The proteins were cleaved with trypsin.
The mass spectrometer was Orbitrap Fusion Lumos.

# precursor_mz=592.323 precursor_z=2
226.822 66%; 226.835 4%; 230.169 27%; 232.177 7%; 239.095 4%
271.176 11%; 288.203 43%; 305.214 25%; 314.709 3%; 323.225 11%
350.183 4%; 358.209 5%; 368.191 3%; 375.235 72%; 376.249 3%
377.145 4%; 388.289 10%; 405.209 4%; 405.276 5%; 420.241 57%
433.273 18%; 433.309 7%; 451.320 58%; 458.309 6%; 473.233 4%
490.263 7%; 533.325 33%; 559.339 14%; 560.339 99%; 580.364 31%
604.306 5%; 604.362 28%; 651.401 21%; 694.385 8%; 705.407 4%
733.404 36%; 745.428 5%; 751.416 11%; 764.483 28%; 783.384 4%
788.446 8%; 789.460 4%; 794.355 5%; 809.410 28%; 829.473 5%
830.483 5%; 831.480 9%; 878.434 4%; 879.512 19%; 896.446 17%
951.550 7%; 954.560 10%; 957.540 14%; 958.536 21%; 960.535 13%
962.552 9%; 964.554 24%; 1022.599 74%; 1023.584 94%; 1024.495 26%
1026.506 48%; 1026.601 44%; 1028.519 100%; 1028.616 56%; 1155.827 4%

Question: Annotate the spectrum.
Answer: y2 at 288.203, y3 at 375.235, y4 at 490.263, y5 at 604.306, b1 at 433.273, b3 at 694.385, b4 at 809.410, b5 at 896.446, y2-NH3 at 271.176, y3-NH3 at 358.209, y4-NH3 at 473.233, b5-H2O at 878.434, a1 at 405.276, whole tag at 305.214

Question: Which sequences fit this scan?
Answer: [+304.2071]-QFNDSLR (prob. 98%)

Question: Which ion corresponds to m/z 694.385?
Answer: For m/z 694.385, the assignment is b3: the first 3 residues (QFN), charge 1+.

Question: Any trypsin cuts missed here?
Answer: No missed sites.

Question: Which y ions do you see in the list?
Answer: y2, y3, y4 and y5.

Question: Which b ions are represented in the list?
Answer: b1, b3, b4 and b5.